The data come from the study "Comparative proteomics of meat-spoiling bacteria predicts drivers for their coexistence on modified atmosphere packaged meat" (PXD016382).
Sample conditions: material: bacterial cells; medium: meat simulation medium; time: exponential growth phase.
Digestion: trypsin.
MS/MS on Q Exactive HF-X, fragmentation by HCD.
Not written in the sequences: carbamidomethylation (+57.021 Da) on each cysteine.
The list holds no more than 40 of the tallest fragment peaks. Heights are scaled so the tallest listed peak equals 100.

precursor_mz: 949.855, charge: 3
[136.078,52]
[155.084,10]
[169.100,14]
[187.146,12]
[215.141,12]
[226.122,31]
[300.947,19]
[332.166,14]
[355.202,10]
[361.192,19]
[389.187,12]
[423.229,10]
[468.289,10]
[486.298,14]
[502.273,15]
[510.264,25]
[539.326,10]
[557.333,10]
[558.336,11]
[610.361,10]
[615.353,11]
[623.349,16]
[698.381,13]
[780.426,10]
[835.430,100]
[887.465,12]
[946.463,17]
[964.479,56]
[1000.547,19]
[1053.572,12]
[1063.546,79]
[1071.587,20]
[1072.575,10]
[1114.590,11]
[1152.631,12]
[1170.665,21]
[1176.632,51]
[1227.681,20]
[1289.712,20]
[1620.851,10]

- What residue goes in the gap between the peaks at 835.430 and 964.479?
  The observed gap, 129.049, agrees with the residue mass of glutamate (E), 129.043.

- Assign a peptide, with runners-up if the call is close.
  TLTGIAASDGIAVGPAYLLVEPDLSFEK (99%)

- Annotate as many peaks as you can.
  * 835.430 = y7
* 1063.546 = y9
* 964.479 = y8
* 136.078 = Imm-Y
* 1176.632 = y10
* 226.122 = int(GPA)
* 510.264 = y4
* 1170.665 = b13
* 1289.712 = y11
* 1227.681 = b14
* 1071.587 = b12
* 1000.547 = b11
* 946.463 = y8-H2O
* 623.349 = y5
* 332.166 = int(PAY)
* 169.100 = int(PA)
* 486.298 = b5
* 187.146 = a2
* 1053.572 = b12-H2O
* 389.187 = int(GPAY)
* 887.465 = b10
* 1152.631 = b13-H2O
* 215.141 = b2
* 558.336 = int(PAYLL)
* 155.084 = int(GP)
* 610.361 = b7-H2O
* 355.202 = b4-H2O
* 539.326 = b6-H2O
* 423.229 = y3
* 468.289 = b5-H2O
* 1620.851 = y14
* 557.333 = b6

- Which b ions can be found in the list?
  b2, b5, b6, b10, b11, b12, b13 and b14.

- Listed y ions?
  y3, y4, y5, y7, y8, y9, y10, y11 and y14.

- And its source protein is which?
  Phosphoenolpyruvate-protein phosphotransferase (ptsI, A0A2X0QXN3, Brochothrix thermosphacta), residues 5 to 32 (shared; other genes: 1).